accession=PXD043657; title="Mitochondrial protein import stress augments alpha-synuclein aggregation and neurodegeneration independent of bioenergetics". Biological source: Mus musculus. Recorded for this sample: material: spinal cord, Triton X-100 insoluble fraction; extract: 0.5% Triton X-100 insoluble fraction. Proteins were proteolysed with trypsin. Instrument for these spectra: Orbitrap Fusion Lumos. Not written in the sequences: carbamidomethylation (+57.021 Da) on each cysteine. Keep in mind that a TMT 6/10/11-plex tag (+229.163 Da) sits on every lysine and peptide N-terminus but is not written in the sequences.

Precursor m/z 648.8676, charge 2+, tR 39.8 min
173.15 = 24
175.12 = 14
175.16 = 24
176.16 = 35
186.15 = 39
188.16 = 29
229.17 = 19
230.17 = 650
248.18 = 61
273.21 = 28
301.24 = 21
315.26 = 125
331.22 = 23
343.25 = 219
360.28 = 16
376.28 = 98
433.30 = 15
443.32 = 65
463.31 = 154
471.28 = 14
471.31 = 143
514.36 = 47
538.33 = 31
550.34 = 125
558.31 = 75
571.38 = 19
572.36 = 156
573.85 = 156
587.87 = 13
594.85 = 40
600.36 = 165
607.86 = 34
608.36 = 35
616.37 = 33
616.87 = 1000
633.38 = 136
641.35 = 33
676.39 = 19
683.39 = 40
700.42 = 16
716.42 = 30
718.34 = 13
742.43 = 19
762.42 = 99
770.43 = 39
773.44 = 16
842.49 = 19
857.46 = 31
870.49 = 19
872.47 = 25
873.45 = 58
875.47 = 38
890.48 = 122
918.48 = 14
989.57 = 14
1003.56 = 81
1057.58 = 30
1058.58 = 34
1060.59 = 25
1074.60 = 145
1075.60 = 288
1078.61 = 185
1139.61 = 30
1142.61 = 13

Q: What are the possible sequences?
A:
1. LQEM(+15.99)SSK	0.99

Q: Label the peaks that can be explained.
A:
230.17  intact tag
315.26  a1
343.25  b1
376.28  y1
443.32  a2
463.31  y2
471.31  b2
550.34  y3
572.36  a3
600.36  b3
616.87  prec-64^2
633.38  y4-64
683.39  b4-64
762.42  y5-64
770.43  b5-64
857.46  b6-64
890.48  y6-64